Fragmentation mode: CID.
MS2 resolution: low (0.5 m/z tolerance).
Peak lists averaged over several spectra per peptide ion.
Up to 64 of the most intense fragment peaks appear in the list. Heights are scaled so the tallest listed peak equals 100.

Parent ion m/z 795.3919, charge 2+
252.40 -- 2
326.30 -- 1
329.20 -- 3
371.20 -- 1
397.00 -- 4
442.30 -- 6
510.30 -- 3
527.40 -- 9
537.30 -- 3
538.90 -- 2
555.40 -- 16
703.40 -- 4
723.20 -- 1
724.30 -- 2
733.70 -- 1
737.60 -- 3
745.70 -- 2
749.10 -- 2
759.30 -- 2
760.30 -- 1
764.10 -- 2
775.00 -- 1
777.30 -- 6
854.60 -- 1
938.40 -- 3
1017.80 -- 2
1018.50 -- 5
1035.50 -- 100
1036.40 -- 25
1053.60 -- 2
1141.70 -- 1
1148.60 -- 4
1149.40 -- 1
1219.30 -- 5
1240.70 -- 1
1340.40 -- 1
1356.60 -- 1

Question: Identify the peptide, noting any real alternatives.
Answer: IAGEAIPSNSNSTNSK - 99%

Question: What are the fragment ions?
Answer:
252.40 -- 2 unknown
326.30 -- 1 unknown
329.20 -- 3 unknown
371.20 -- 1 b4+
397.00 -- 4 unknown
442.30 -- 6 b5+
510.30 -- 3 unknown
527.40 -- 9 a6+
537.30 -- 3 b6-H2O+
538.90 -- 2 unknown
555.40 -- 16 b6+
703.40 -- 4 y14++
723.20 -- 1 unknown
724.30 -- 2 unknown
733.70 -- 1 unknown
737.60 -- 3 unknown
745.70 -- 2 unknown
749.10 -- 2 unknown
759.30 -- 2 unknown
760.30 -- 1 unknown
764.10 -- 2 unknown
775.00 -- 1 unknown
777.30 -- 6 unknown
854.60 -- 1 unknown
938.40 -- 3 y9+
1017.80 -- 2 unknown
1018.50 -- 5 y10-NH3+
1035.50 -- 100 y10+
1036.40 -- 25 y10+ 13C
1053.60 -- 2 unknown
1141.70 -- 1 unknown
1148.60 -- 4 y11+
1149.40 -- 1 y11+ 13C
1219.30 -- 5 unknown
1240.70 -- 1 unknown
1340.40 -- 1 unknown
1356.60 -- 1 unknown

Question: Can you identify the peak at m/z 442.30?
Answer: Ion b5+ is the peak at m/z 442.30: the first 5 residues (IAGEA), charge 1+.

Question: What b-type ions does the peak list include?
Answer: b4, b5 and b6.

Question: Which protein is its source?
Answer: Ubiquitin-like-specific protease 1 (ulp1, O42957), residues 60 to 75.

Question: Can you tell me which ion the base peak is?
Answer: The peak at m/z 1035.50 is y10+: the last 10 residues (PSNSNSTNSK), charge 1+.